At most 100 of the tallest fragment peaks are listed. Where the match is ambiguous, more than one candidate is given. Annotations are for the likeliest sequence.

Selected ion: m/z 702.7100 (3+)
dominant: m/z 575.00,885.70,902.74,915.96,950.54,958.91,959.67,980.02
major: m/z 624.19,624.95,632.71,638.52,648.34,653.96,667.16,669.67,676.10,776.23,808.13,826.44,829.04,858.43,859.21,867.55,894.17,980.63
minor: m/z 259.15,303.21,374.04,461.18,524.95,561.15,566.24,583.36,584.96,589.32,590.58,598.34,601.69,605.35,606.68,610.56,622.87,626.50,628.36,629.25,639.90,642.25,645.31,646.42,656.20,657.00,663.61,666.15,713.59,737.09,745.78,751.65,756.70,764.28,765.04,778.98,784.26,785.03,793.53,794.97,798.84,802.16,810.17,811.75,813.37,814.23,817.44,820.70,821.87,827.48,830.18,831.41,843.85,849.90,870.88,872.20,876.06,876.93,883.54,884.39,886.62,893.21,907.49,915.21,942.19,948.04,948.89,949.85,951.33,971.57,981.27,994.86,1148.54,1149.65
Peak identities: y5 at 605.35, y7 at 831.41, y15²⁺ at 902.74, y16²⁺ at 958.91, b2 at 303.21, b10²⁺ at 638.52, b12²⁺ at 751.65, b13²⁺ at 808.13, b14²⁺ at 858.43, b15²⁺ at 915.96, b16²⁺ at 980.02, b16³⁺ at 653.96, b5-NH3 at 598.34, b3 or y3-NH3 at 374.04
Likeliest peptide: [+42.0106]-M[+15.9949]LALKLQKKYPELTNEE - firm
PTMs: acetylation on the N-terminus and oxidation on M1; Calculated mass: 2105.1078 Da; Precursor error: +0.2 ppm; Explained intensity: 23%; Order taken from the database: A3-Y10, P11-E12

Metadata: Organism: Schizosaccharomyces pombe OY26. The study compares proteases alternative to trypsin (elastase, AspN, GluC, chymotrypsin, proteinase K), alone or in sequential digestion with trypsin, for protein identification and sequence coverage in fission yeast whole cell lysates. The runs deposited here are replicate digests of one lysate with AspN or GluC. Protease used: Glu-C. Mass spectrometer: LTQ Orbitrap Elite. Fragmentation method: CID. Fragment tolerance: 0.5 m/z.